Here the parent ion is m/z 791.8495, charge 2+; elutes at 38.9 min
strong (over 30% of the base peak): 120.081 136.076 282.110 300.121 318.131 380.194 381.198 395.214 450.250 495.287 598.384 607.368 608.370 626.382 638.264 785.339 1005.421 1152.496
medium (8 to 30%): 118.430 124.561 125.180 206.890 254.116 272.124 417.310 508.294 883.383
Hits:
#1 DTTLFGYFSDSDSK (90%)
Mods: none
Theoretical neutral mass: 1581.6835 Da
Intensity explained: 38%
Bonds covered: 5 of 13
Measured neutral mass: 1581.684 Da
Order taken from the database: D1-T3, G6-Y7, S9-K14
Assignments:
1152.496	y10
300.121	b3-H2O
1005.421	y9
785.339	y7
318.131	b3
638.264	y6
136.076	imm. Y
120.081	imm. F

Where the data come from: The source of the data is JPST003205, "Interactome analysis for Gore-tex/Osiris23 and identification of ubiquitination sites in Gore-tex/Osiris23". Organism of origin: Drosophila melanogaster. The study asks how the ER protein Gore-tex/Osiris23 (Gox) drives nanopore formation in Drosophila olfactory hair cuticle through ER-phagy and endocytosis. Affinity purification mass spectrometry of tagged Gox expressed in S2 cells was used to find interacting proteins, and a PTM analysis mapped Gox ubiquitination sites. The sample: strain: Schneider 2 (S2) cells; material: cultured cells; medium: Sf-900II serum-free medium. Enzyme: trypsin.